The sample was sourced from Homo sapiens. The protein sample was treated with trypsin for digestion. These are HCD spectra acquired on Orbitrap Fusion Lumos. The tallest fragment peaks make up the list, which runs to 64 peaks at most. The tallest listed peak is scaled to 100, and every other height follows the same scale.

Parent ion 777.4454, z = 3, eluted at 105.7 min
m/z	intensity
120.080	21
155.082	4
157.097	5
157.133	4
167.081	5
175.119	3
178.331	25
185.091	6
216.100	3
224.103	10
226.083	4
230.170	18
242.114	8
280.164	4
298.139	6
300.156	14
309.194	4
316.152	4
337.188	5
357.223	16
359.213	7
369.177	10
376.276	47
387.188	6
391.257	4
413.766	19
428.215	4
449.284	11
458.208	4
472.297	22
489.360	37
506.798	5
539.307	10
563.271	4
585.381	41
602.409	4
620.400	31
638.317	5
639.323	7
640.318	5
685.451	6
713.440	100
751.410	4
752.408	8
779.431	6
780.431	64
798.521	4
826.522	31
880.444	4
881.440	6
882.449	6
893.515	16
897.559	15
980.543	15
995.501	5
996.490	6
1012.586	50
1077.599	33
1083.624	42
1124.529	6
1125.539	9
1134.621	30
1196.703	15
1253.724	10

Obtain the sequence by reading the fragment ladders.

Neutral precursor mass: 2329.314 Da, from m/z 777.4454 at charge 3+.

y series read C-terminus first; origin at water plus a proton (19.018):
y1 376.276: +357.258 = K(+229.16)
y2 489.360: +113.084 = L/I
y3 620.400: +131.040 = M
y4 780.431: +160.031 = C(+57.02)
y5 893.515: +113.084 = L/I
y6 980.543: +87.028 = S
y7 1077.599: +97.056 = P
y8 1134.621: +57.022 = G
What remains between the final y ion and the whole peptide (MH+)? 1195.70 = a gap, left open

For the b series, read from the N-terminus and start from a proton (1.007):
b1 359.213: +358.206 = E with the terminal +229.16
b2 472.297: +113.084 = L/I
b3 585.381: +113.084 = L/I
b4 713.440: +128.059 = Q
b5 826.522: +113.082 = L/I
b6 897.559: +71.037 = A
b7 1012.586: +115.027 = D
b8 1083.624: +71.038 = A
b9 1196.703: +113.079 = L/I
b10 1253.724: +57.021 = G

The matching sequence is (+229.16)-ELLQLADALGPSIC(+57.02)MLK(+229.16), which has a calculated mass of 2329.316 Da. The ladders do not distinguish L from I.

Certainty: 99%
Explained peaks: 713.44 = b4, 780.43 = y4, 1012.59 = b7, 376.28 = y1, 1083.62 = b8, 585.38 = b3, 489.36 = y2, 1077.60 = y7, 620.40 = y3, 826.52 = b5, 1134.62 = y8, 472.30 = b2, 230.17 = intact tag, 893.52 = y5, 980.54 = y6, 1196.70 = b9, 897.56 = b6, 300.16 = LAD internal, 539.31 = y7(2+), 1253.72 = b10, 224.10 = GPS-H2O internal, 242.11 = GPS internal, 359.21 = b1, 185.09 = PS internal, 167.08 = PS-H2O internal, 157.10 = PS-CO internal, 155.08 = GP internal, 458.21 = PSIC(+57.02) internal, 428.22 = QLAD internal